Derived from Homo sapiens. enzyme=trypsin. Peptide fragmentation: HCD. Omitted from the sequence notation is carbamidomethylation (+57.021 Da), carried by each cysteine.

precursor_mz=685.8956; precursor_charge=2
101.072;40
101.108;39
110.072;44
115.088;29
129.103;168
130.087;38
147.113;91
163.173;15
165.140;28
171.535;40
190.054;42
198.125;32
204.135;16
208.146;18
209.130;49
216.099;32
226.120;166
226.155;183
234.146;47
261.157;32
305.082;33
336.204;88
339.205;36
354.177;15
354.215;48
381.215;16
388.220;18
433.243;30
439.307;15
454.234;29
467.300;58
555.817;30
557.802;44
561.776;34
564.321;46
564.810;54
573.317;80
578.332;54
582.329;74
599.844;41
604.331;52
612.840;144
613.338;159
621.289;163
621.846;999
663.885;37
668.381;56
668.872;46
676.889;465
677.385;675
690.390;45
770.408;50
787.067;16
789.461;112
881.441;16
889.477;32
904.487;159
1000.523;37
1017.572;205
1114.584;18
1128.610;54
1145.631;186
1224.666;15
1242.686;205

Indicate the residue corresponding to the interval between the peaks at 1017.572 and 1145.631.
Here the gap is 128.059, a match for glutamine (Q) with its residue mass of 128.059.

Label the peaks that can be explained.
- 147.113: y1 +K
- 261.157: y2 +N
- 433.243: y4 +AT
- 690.390: y6 +TR
- 789.461: y7 +V
- 904.487: y8 +D
- 1017.572: y9 +L
- 1145.631: y10 +Q
- 573.317: y10++
- 1242.686: y11 +P
- 621.846: y11++
- 226.155: b2 +KP
- 354.215: b3 +Q
- 467.300: b4 +L
- 582.329: b5 +D
- 555.817: b10++
- 1224.666: b11 +N
- 612.840: b11++
- 129.103: y1-H2O
- 130.087: y1-NH3
- 1128.610: y10-NH3
- 564.810: y10-NH3++
- 613.338: y11-NH3++
- 208.146: b2-H2O
- 209.130: b2-NH3
- 336.204: b3-H2O
- 564.321: b5-H2O
- 604.331: b11-NH3++
- 101.108: a1
- 439.307: a4
- 676.889: precursor-H2O++
- 677.385: precursor-NH3++
- 198.125: int. PQ-CO
- 216.099: int. TN
- 226.120: int. PQ
- 339.205: int. PQL
- 454.234: int. PQLD
- 101.072: imm(Q)

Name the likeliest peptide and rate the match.
KPQLDVTRATNK (confident, 99%)

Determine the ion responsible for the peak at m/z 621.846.
m/z 621.846 is due to y11++, that is, the last 11 residues (PQLDVTRATNK), charge 2+.

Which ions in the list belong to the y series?
y1, y2, y4, y6, y7, y8, y9, y10 and y11.